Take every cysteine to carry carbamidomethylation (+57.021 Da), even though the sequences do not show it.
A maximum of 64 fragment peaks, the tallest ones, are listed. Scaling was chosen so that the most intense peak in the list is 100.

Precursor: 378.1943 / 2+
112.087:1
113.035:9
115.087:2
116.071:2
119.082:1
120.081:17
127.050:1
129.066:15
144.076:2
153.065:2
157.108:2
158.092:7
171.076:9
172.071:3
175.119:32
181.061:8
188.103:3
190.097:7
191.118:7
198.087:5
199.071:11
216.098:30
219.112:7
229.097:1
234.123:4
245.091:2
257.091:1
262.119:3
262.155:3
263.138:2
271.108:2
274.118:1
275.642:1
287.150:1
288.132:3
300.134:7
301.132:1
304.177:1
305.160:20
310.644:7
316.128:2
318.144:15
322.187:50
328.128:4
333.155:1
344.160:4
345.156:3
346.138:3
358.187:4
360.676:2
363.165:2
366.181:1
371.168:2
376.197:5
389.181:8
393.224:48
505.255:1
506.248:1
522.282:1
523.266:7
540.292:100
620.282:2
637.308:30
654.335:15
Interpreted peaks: 175.119 y1; 322.187 y2; 393.224 y3; 540.292 y4; 654.335 y5; 216.098 b2; 363.165 b3; 157.108 y1-H2O; 158.092 y1-NH3; 304.177 y2-H2O; 305.160 y2-NH3; 376.197 y3-NH3; 522.282 y4-H2O; 523.266 y4-NH3; 637.308 y5-NH3; 198.087 b2-H2O; 199.071 b2-NH3; 345.156 b3-H2O; 346.138 b3-NH3; 188.103 a2; 191.118 FA-CO internal; 219.112 FA internal; 234.123 NF-CO internal; 262.119 NF internal; 333.155 NFA internal; 366.181 FAF internal; 112.087 imm. R-NH3; 120.081 imm. F
Sequences that fit:
  TNFAFR 99%
Mods: none | Elemental formula: C35H50N10O9 | Calculated monoisotopic mass: 754.3762 Da | Bonds covered: 5 of 5 | Protein match: Afamin (AFM, P43652) | Location: 501-506 | Precursor neutral mass: 754.374 Da | Residues the ladder does not order: none

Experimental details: Organism of origin: Homo sapiens. The proteins were cleaved with trypsin. Fragmentation type: HCD.